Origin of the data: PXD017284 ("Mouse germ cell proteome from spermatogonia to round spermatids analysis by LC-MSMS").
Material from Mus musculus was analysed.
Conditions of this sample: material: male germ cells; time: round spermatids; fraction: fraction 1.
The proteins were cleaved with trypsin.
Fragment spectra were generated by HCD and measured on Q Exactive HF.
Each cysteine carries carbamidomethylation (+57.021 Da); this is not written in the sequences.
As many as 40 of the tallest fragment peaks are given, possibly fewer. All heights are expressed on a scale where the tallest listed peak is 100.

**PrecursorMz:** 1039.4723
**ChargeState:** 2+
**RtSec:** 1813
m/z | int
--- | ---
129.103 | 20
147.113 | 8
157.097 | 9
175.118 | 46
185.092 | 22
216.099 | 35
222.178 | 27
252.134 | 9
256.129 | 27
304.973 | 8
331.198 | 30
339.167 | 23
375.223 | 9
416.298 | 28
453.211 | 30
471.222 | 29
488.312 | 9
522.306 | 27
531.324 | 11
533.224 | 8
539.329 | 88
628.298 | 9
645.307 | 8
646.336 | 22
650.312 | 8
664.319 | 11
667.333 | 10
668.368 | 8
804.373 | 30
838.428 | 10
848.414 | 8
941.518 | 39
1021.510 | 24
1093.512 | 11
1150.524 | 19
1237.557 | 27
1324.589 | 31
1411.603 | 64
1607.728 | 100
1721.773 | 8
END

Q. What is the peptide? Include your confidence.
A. SPATNPVSSSGGGMSDDDKIR
Confidence: 0.99

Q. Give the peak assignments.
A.
157.097 a2
175.118 y1
185.092 b2
216.099 TN internal
256.129 b3
339.167 b4-H2O
416.298 y3
453.211 b5-H2O
471.222 b5
531.324 y4
650.312 b7-NH3
667.333 b7
804.373 y16²⁺
848.414 y7
1093.512 y10
1150.524 y11
1237.557 y12
1324.589 y13
1411.603 y14
1607.728 y16
1721.773 y17

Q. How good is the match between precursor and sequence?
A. From the calculated m/z, 1039.4764, an error of -3.9 ppm follows.

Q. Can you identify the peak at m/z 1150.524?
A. The m/z 1150.524 peak is y11, meaning the last 11 residues (GGGMSDDDKIR), charge 1+.

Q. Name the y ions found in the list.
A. y1, y3, y4, y7, y10, y11, y12, y13, y14, y16 and y17.

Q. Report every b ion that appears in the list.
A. b2, b3, b5 and b7.